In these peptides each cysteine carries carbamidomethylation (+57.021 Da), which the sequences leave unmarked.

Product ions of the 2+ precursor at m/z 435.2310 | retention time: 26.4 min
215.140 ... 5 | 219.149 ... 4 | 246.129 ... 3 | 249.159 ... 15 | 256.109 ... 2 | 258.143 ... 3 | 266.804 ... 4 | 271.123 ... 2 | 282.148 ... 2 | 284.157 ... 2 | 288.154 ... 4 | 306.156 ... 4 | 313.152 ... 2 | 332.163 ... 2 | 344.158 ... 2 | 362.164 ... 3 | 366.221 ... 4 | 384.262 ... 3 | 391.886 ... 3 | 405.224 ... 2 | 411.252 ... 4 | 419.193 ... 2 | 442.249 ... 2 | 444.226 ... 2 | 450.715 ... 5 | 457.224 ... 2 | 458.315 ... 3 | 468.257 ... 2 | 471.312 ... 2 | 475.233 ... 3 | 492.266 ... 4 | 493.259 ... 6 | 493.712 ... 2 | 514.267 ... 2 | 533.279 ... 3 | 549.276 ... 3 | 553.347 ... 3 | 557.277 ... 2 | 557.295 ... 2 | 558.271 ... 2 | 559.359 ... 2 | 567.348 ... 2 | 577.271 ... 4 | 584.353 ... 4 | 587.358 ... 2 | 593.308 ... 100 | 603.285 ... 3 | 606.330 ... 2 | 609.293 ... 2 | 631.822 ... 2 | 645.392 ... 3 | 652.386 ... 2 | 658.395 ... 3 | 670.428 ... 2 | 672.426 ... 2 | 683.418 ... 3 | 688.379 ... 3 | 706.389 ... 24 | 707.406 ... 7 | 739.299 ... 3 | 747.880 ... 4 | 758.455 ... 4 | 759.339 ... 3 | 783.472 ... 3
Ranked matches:
* YLTSVMR (high)
PTMs: none; Share of listed intensity explained: 52%; Backbone bonds with an ion: 5 of 6; Protein: Ribosomal RNA small subunit methyltransferase E (CCNA_03528, A0A0H3CF65); Location: 25-31; Neutral mass: 868.447 Da; Stretches of unproven order: M6-R7
Ion assignments:
y5: 593.308
y6: 706.389
a2: 249.159
int LT: 215.140
y2: 306.156
y5-H2O++: 288.154
y4: 492.266
y6-H2O: 688.379
y4-NH3: 475.233
y3: 405.224
int TSVM: 419.193

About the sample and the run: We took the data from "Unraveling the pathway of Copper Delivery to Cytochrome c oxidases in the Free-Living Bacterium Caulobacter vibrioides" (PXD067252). The analysed material came from Caulobacter vibrioides NA1000. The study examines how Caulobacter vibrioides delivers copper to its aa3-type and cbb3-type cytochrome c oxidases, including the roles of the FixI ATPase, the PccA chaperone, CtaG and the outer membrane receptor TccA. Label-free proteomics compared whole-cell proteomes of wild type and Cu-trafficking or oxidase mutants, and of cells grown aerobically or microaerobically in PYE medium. Recorded for this sample: strain: NA1000; material: whole cells. The digest was prepared with trypsin. Data were collected on timsTOF Pro.